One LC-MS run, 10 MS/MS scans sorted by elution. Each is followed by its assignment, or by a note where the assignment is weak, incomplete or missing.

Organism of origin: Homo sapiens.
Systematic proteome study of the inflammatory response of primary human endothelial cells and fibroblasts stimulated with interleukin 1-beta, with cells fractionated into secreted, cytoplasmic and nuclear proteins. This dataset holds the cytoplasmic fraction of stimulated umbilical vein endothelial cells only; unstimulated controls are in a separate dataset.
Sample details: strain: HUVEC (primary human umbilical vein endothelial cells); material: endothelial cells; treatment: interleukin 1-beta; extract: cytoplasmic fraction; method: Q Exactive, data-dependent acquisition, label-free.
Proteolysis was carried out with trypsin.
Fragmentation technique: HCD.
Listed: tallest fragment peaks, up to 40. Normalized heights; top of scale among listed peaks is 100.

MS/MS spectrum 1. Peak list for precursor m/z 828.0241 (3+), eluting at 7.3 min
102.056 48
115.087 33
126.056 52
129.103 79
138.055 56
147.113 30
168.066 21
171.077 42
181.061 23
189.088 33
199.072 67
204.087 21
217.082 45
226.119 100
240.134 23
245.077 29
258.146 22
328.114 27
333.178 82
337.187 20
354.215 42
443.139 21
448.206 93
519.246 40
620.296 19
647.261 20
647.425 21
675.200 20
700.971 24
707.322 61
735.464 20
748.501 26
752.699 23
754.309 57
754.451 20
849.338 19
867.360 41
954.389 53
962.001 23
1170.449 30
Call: ESEDPQKPGSSGLSESC(cam)STAN(deam)GEK (probable)
Calculated mass: 2481.0449 Da; Intensity explained: 64%; Protein: Endothelial cell-specific chemotaxis regulator (ECSCR, Q19T08)
Labelled peaks:
  102.056 a1
  129.103 y1-H2O
  147.113 y1
  189.088 a2
  199.072 b2-H2O
  217.082 b2
  226.119 int(PQ)
  245.077 int(ED)
  258.146 y2-H2O
  328.114 b3-H2O
  333.178 y3
  354.215 int(PQK)
  443.139 b4-H2O
  448.206 y4
  519.246 y5
  620.296 y6
  707.322 y7
  849.338 y8-H2O
  867.360 y8
  954.389 y9
  1170.449 y11

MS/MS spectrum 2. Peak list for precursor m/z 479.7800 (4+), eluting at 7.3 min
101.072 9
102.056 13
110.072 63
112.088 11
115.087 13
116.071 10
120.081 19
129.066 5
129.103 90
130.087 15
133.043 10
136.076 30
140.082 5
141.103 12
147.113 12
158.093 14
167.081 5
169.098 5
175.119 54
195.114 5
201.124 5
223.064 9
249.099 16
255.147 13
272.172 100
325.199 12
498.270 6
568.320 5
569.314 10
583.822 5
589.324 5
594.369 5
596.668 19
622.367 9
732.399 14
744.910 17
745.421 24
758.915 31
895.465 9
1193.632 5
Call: KPARPTVPSSQRLPEPR (probable)
Calculated mass: 1915.0752 Da; Intensity explained: 39%; Protein: Coiled-coil and C2 domain-containing protein 1B (CC2D1B, Q5T0F9)
Labelled peaks:
  101.072 Q immonium
  102.056 E immonium
  112.088 R-NH3 immonium
  158.093 y1-NH3
  175.119 y1
  255.147 y2-NH3
  272.172 y2
  325.199 int(PAR)
  498.270 y4
  583.822 y10++
  596.668 y16+++
  622.367 int(PARPTV)
  732.399 y13++

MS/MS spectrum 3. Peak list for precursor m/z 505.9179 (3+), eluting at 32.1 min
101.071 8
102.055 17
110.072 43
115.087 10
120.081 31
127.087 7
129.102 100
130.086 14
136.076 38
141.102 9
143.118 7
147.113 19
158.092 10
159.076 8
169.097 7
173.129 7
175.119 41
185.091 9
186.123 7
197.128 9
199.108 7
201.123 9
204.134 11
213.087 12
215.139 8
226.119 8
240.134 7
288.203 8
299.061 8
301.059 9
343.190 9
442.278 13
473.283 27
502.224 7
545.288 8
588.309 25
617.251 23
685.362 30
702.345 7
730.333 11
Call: DSREELTPDANIR (confident)
Calculated mass: 1514.7325 Da; Intensity explained: 32%; Protein: HEAT repeat-containing protein 5A (HEATR5A, Q86XA9)
Labelled peaks:
  102.055 E immonium
  158.092 y1-NH3
  175.119 y1
  288.203 y2
  473.283 y4
  502.224 int(SREE)
  588.309 y5
  617.251 b5
  685.362 y6
  702.345 a6
  730.333 b6

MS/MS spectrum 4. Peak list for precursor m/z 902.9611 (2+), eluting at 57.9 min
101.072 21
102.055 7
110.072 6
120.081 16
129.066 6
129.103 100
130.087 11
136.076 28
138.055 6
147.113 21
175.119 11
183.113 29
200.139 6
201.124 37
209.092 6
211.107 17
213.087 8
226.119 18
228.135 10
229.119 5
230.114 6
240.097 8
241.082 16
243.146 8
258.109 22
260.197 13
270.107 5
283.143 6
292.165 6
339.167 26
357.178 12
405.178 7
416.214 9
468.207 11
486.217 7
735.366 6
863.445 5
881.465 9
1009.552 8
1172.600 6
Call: EVQEFYKDTYNKLK (confident)
Calculated mass: 1803.9043 Da; Intensity explained: 75%; Protein: CD9 antigen (CD9, P21926)
Labelled peaks:
  101.072 Q immonium
  102.055 a1
  120.081 F immonium
  129.103 y1-H2O
  130.087 y1-NH3
  136.076 Y immonium
  147.113 y1
  200.139 int(VQ-CO)
  201.124 a2
  211.107 b2-H2O
  228.135 int(VQ)
  229.119 b2
  230.114 int(QE-CO)
  240.097 int(QE-H2O)
  243.146 int(NK)
  258.109 int(QE)
  260.197 y2
  292.165 int(YK)
  339.167 b3-H2O
  357.178 b3
  405.178 int(QEF)
  468.207 b4-H2O
  486.217 b4
  881.465 y7
  1009.552 y8

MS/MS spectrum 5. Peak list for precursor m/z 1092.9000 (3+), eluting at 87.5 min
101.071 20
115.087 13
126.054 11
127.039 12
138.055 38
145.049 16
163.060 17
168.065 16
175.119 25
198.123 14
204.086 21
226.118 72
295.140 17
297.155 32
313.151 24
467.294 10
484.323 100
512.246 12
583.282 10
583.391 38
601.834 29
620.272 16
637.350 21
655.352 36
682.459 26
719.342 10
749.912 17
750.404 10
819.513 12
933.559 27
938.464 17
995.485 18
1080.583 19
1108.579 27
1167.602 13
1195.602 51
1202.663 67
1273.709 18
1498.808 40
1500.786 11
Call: RVASGPSPGEGISPQSAQAPQAPGDNHVVPVLR isolated at M+1 (likely)
Labelled peaks:
  101.071 Q immonium
  175.119 y1
  198.123 int(PQ-CO)
  226.118 int(PQ)
  295.140 int(SPQ-H2O)
  297.155 int(QAP)
  313.151 int(SPQ)
  467.294 y4-NH3
  484.323 y4
  512.246 int(PQSAQ)
  583.282 int(PQSAQA)
  583.391 y5
  601.834 y11++
  637.350 y12++
  655.352 b7
  682.459 y6
  749.912 y14++
  819.513 y7
  933.559 y8
  938.464 b10
  995.485 b11
  1080.583 a12
  1108.579 b12
  1167.602 a13
  1195.602 b13
  1202.663 y11
  1273.709 y12
  1498.808 y14

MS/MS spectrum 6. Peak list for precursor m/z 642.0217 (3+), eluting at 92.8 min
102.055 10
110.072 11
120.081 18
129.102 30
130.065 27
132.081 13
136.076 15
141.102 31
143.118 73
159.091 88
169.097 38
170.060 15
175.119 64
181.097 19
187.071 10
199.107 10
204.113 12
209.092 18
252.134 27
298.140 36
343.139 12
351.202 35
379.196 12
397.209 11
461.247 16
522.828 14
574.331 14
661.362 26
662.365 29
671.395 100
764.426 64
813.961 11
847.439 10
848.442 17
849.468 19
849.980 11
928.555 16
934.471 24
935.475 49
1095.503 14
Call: EPAVGEPAEVTTTVLVRR (probable)
Calculated mass: 1923.0425 Da; Intensity explained: 34%; Protein: Intercellular adhesion molecule 1 (ICAM1, P05362)
Labelled peaks:
  102.055 a1
  175.119 y1
  199.107 a2
  209.092 b2-H2O
  298.140 b3
  379.196 b4-H2O
  397.209 b4
  522.828 y9++
  671.395 y12++
  764.426 y14++
  813.961 y15++
  928.555 y8-NH3

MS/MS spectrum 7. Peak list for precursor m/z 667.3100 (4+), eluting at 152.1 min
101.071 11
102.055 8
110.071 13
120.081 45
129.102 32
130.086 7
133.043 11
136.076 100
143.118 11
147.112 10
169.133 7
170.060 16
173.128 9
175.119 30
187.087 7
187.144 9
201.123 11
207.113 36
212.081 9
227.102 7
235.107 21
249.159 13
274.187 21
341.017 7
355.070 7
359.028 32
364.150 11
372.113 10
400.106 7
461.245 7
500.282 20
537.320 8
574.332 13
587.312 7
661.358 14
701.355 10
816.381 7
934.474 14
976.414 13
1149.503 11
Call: YAEYFLRPM(ox)LQYVC(cam)DNSPEVR (probable)
Calculated mass: 2665.2305 Da; Intensity explained: 56%; Protein: Importin-5 (IPO5, O00410)
Labelled peaks:
  101.071 Q immonium
  102.055 E immonium
  120.081 F immonium
  133.043 C(cam) immonium
  136.076 Y immonium
  175.119 y1
  207.113 a2
  227.102 int(PE)
  235.107 b2
  274.187 y2
  364.150 b3
  500.282 y4
  587.312 y5
  701.355 y6
  816.381 y7
  976.414 y8

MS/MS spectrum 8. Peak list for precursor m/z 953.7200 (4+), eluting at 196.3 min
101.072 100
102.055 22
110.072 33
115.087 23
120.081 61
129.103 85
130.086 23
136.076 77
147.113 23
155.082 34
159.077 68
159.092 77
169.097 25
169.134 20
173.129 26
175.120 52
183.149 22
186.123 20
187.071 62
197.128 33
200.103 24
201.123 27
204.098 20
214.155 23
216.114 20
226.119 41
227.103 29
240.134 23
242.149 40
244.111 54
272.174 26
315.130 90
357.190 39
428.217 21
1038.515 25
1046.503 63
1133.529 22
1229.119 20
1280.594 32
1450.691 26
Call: DAQIGWIQTVEDLHERVPEKADFSPFGNSQGPSR isolated at M+1 (possible)
Labelled peaks:
  101.072 Q immonium
  102.055 E immonium
  110.072 H immonium
  120.081 F immonium
  155.082 int(GP)
  159.077 a2
  159.092 W immonium
  169.134 int(VP-CO)
  173.129 int(TV-CO)
  175.120 y1
  187.071 b2
  197.128 int(VP)
  200.103 y4-NH3++
  201.123 int(TV)
  214.155 int(QI-CO)
  227.103 int(PE)
  242.149 int(QI)
  315.130 b3
  357.190 int(IGW)
  428.217 b4
  1038.515 y19++
  1046.503 y10
  1133.529 y11
  1280.594 y12

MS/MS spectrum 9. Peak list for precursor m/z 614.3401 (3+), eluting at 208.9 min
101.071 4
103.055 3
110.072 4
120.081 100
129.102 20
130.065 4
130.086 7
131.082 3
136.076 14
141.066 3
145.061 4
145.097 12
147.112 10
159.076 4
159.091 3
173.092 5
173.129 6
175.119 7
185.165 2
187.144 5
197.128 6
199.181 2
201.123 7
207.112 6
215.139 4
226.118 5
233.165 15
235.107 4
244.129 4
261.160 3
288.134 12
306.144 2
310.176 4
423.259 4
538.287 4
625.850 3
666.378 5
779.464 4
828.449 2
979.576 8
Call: ASFITAN(deam)GVSLLKDLYK (confident)
Calculated mass: 1839.9982 Da; Intensity explained: 88%; Protein: Protein unc-45 homolog A (UNC45A, Q9H3U1)
Labelled peaks:
  120.081 F immonium
  129.102 y1-H2O
  130.086 y1-NH3
  131.082 a2
  136.076 Y immonium
  141.066 b2-H2O
  145.097 int(TA-CO)
  147.112 y1
  159.076 b2
  173.092 int(TA)
  173.129 int(SL-CO)
  187.144 int(IT-CO)
  197.128 int(IT-H2O)
  201.123 int(SL)
  207.112 int(SF-CO)
  215.139 int(IT)
  233.165 int(FI-CO)
  235.107 int(SF)
  244.129 int(KD)
  261.160 int(FI)
  288.134 b3-H2O
  306.144 b3
  310.176 y2
  423.259 y3
  538.287 y4
  625.850 y11++
  666.378 y5
  779.464 y6
  979.576 y8

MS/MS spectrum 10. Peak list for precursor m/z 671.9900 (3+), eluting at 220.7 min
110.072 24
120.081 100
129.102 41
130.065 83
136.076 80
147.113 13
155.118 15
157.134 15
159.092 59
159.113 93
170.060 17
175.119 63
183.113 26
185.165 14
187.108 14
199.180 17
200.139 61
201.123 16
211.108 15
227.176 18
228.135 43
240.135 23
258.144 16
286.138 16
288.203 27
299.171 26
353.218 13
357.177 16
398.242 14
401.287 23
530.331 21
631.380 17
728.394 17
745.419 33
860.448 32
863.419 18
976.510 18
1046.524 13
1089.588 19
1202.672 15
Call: SVN(deam)GLAFYDWDNTELIR (confident)
Calculated mass: 2012.9480 Da; Intensity explained: 55%; Protein: Coatomer subunit beta' (COPB2, P35606)
Labelled peaks:
  120.081 F immonium
  136.076 Y immonium
  159.092 W immonium
  159.113 a2
  175.119 y1
  187.108 b2
  199.180 int(LI-CO)
  227.176 int(LI)
  286.138 int(N(deam)GL)
  288.203 y2
  357.177 int(N(deam)GLA)
  401.287 y3
  530.331 y4
  631.380 y5
  728.394 y6-NH3
  745.419 y6
  860.448 y7
  1046.524 y8